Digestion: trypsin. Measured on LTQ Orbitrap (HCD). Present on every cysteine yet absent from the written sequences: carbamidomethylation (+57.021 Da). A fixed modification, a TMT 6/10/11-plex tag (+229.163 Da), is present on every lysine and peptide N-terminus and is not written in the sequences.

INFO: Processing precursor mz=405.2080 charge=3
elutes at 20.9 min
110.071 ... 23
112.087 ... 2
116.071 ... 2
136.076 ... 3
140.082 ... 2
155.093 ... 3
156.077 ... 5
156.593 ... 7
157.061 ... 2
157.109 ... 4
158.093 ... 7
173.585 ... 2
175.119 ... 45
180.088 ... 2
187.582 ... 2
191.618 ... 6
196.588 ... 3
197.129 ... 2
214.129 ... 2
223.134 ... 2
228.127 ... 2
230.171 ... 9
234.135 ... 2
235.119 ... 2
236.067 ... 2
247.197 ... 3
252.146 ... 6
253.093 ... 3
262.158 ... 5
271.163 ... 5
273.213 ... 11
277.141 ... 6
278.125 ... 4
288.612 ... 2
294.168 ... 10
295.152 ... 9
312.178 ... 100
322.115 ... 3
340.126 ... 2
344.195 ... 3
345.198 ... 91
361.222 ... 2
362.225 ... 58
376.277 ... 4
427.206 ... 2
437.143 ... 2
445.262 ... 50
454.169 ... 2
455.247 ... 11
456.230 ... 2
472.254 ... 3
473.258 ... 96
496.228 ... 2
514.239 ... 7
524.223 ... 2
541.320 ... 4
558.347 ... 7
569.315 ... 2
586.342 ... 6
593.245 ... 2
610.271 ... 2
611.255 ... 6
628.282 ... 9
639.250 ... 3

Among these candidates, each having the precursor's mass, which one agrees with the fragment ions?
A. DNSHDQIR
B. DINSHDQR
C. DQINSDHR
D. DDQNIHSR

The answer is C. How many b and y ions match? 2 for A, 3 for B, 9 for C and 2 for D.

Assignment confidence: high, 99%
Annotated peaks: 110.071: H immonium, 112.087: R-17 immonium, 156.593: y_2^2, 157.109: y_1-18, 158.093: y_1-17, 175.119: y_1, 230.171: tag ion, 253.093: int. DH, 294.168: y_2-18, 295.152: y_2-17, 312.178: y_2, 322.115: int. SDH-18, 340.126: int. SDH, 345.198: b_1, 427.206: y_3, 445.262: a_2, 454.169: int. NSDH, 455.247: b_2-18, 456.230: b_2-17, 473.258: b_2, 496.228: y_4-18, 514.239: y_4, 558.347: a_3, 569.315: b_3-17, 586.342: b_3, 610.271: y_5-18, 611.255: y_5-17, 628.282: y_5